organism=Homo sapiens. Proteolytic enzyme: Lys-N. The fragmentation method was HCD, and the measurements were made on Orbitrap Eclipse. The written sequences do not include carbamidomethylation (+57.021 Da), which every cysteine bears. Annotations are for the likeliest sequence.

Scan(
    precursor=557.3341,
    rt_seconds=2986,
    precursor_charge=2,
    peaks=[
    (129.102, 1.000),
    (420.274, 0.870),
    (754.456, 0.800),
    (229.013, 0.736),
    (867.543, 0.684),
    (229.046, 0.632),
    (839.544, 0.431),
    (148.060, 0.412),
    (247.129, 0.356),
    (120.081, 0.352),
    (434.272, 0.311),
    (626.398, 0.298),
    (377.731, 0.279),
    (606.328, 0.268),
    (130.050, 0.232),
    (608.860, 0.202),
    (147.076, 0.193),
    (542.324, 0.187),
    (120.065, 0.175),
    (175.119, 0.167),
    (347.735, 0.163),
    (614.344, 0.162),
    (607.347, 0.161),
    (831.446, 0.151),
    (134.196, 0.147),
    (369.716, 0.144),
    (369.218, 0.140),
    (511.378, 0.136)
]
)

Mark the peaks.
y1 +E (148.060) | y2 +V (247.129) | b5 (626.398) | b6 +Q (754.456) | b6^2+ (377.731) | b7 +I (867.543) | b7^2+ (434.272) | y1-18 (130.050) | b6-17^2+ (369.218) | a7 (839.544)

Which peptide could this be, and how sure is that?
1. KRLLDQIVE (0.99)

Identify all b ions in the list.
b5, b6 and b7.

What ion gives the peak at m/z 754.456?
The signal at m/z 754.456 is annotated b6: the first 6 residues (KRLLDQ), charge 1+.

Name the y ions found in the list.
y1 and y2.